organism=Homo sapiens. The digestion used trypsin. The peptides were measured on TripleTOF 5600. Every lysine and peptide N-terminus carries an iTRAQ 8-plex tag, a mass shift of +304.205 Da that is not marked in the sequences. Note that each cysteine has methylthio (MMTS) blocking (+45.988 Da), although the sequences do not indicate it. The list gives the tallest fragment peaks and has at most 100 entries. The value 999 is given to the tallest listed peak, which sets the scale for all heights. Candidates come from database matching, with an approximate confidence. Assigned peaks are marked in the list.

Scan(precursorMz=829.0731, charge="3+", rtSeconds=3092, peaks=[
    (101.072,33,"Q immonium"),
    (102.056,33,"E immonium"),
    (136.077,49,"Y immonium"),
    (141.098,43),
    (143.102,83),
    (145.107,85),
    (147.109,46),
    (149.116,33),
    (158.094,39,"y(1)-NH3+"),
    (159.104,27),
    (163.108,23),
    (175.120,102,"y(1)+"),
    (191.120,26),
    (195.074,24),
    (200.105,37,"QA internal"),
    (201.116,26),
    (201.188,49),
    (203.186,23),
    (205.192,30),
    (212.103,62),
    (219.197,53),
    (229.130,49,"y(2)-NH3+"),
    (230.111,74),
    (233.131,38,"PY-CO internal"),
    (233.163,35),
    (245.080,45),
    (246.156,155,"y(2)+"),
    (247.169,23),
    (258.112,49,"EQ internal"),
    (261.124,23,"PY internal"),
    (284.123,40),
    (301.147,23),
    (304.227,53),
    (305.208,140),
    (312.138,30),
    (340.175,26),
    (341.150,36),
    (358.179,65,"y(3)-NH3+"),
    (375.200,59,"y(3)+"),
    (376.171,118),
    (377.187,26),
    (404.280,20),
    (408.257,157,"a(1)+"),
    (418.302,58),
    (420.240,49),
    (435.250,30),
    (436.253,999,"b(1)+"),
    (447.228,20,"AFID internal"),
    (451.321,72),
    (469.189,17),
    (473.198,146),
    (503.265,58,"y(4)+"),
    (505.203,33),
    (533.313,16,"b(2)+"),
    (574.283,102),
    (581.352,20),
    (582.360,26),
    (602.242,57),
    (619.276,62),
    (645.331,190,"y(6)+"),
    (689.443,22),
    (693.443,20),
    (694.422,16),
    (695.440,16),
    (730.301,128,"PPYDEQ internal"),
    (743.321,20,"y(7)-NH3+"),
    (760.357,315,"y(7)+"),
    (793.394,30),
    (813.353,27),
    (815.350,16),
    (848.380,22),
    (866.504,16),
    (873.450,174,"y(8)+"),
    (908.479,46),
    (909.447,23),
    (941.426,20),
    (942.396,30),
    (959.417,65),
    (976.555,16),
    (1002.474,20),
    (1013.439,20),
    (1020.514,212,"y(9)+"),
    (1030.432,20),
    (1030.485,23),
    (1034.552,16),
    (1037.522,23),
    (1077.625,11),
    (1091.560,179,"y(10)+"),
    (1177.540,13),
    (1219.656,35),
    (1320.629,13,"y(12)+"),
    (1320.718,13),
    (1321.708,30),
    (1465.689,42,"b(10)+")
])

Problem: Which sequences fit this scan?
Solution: MPPYDEQTQAFIDAAQEAR - very high

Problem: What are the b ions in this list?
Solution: b1, b2 and b10.

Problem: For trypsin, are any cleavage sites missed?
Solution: No missed cleavages.

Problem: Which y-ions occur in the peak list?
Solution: y1, y2, y3, y4, y6, y7, y8, y9, y10 and y12.